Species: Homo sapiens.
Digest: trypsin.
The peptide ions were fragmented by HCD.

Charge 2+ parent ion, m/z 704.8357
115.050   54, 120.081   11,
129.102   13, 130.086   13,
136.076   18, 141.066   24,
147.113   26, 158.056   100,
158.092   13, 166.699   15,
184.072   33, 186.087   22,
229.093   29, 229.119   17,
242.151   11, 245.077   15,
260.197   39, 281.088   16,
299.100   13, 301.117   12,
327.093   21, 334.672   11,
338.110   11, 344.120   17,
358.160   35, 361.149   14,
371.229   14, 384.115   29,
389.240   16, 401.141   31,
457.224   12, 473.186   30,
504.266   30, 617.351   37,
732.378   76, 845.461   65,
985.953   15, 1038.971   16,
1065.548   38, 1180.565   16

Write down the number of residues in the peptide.
12 residues in total.

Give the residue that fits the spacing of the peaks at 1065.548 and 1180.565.
For a gap of 115.017, the match is aspartate (D), with residue mass 115.027.

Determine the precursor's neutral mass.
1407.657 Da, obtained as 2 × (m/z − 1.00728).

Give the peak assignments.
y1+ +K 147.113
y2+ +L 260.197
y3+ +E 389.240
y4+ +D 504.266
y5+ +L 617.351
y6+ +D 732.378
y7+ +I 845.461
y9+ +GY 1065.548
y10+ +D 1180.565
b1+ +[Carbamyl]-N 158.056
b2+ +A 229.093
b3+ +D 344.120
b4+ +G 401.141
y1-H2O+ 129.102
y1-NH3+ 130.086
y3-H2O+ 371.229
b3-NH3+ 327.093
b4-NH3+ 384.115
int(ID) 229.119
int(DE) 245.077
int(LDE) 358.160
int(DLDE) 473.186
immonium Y 136.076

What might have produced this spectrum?
[Carbamyl]-NADGYIDLDELK
Est. probability: 99%

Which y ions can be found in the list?
y1, y2, y3, y4, y5, y6, y7, y9 and y10.

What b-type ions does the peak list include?
b1, b2, b3 and b4.

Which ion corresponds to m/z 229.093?
m/z 229.093 is assigned as b2+, that is, the first 2 residues (NA), charge 1+.